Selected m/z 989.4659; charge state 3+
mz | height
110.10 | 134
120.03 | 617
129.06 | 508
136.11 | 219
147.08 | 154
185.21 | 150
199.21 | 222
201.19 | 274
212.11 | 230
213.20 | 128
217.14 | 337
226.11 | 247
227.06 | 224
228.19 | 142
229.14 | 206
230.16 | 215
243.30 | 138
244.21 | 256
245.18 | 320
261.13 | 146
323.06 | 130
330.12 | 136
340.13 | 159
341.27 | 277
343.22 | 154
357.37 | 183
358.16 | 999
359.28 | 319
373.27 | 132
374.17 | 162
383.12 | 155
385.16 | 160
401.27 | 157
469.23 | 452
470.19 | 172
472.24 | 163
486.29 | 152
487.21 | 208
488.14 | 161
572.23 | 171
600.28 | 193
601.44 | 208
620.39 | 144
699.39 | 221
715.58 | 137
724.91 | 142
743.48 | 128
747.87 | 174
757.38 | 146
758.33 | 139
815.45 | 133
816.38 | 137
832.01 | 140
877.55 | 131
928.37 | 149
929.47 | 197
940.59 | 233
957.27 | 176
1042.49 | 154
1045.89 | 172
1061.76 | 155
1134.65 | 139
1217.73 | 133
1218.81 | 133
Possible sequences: {"FPEGTSEEQVDKTVDDFIN(+0.98)DVIEPNK": "fair, 70%"}
Assignments: 120.03 imm F; 129.06 y1-H2O; 147.08 y1; 217.14 a2; 245.18 b2; 261.13 y2; 340.13 y3-H2O; 358.16 y3; 359.28 y3 13C; 374.17 b3; 469.23 y4-H2O; 487.21 y4; 600.28 y5; 699.39 y6; 724.91 b13++; 832.01 b15++; 929.47 y8; 1042.49 y9; 1134.65 b20++

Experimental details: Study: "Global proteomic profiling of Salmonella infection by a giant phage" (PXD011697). The sample was prepared from Salmonella phage SPN3US. Recorded for this sample: material: cells; medium: M9CA medium with glucose. Digested with trypsin. Data acquired on Orbitrap Fusion Lumos. Low-resolution MS/MS; allow 0.5 m/z on fragment masses.